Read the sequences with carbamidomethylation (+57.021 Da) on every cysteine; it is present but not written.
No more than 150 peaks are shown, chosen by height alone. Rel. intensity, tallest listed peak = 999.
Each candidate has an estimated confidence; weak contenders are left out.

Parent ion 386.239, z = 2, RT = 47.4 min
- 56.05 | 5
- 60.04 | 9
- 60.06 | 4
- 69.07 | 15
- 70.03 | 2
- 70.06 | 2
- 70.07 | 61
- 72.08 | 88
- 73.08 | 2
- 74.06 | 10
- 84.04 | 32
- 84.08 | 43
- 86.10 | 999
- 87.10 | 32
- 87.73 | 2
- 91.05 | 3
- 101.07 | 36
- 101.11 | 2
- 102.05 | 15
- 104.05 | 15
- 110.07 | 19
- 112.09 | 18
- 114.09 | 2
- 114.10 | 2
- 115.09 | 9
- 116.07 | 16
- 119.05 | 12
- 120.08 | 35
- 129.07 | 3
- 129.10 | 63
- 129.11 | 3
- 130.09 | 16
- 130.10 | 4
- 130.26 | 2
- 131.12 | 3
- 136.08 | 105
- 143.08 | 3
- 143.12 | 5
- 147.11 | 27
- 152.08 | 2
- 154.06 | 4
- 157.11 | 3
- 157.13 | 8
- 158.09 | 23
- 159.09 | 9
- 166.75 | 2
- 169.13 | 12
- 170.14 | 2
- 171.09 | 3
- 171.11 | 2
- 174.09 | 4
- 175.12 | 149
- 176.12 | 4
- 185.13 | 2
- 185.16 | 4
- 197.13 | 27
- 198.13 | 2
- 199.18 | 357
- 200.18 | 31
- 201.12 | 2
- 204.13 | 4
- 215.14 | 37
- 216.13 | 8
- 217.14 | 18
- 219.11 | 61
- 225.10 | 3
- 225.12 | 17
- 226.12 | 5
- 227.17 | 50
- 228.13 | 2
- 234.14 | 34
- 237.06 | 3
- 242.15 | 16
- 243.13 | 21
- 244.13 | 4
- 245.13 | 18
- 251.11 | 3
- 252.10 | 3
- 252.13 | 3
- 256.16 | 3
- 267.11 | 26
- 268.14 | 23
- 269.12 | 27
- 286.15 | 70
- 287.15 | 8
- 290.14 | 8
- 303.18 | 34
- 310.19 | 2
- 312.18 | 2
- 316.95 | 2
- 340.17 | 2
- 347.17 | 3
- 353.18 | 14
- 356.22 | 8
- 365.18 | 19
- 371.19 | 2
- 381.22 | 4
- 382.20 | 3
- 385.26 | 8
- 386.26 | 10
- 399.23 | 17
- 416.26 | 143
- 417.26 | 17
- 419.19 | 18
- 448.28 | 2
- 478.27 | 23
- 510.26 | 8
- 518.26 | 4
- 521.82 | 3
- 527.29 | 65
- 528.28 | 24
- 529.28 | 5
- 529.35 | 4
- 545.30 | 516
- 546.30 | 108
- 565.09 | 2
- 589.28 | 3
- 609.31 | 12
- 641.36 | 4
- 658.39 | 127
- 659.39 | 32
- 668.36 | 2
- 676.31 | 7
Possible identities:
- LIADAIR [40%]
- ILVNGQK [10%]
- IIVVGDR [10%]
Measured neutral mass: 770.463 Da
Labelled peaks (first sequence):
86.10	L/I immonium
545.30	y5
199.18	a2
175.12	y1
658.39	y6
546.30	y5 M+1
527.29	y5-H2O
227.17	b2
87.10	L/I immonium M+1
659.39	y6 M+1
200.18	a2 M+1
528.28	y5-NH3
158.09	y1-NH3
112.09	R-NH3 immonium
157.13	internal IA-CO
641.36	y6-NH3
176.12	y1 M+1
157.11	y1-H2O
185.13	internal IA

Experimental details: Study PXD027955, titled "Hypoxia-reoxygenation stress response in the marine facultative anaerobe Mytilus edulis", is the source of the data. The sample derives from Mytilus edulis. Conditions of this sample: material: digestive gland mitochondria; extract: phosphoprotein enrichment; treatment: hypoxia-reoxygenation (10 min anoxia, 15 min reoxygenation). Digestion of the proteins employed trypsin. Data were collected on Q Exactive.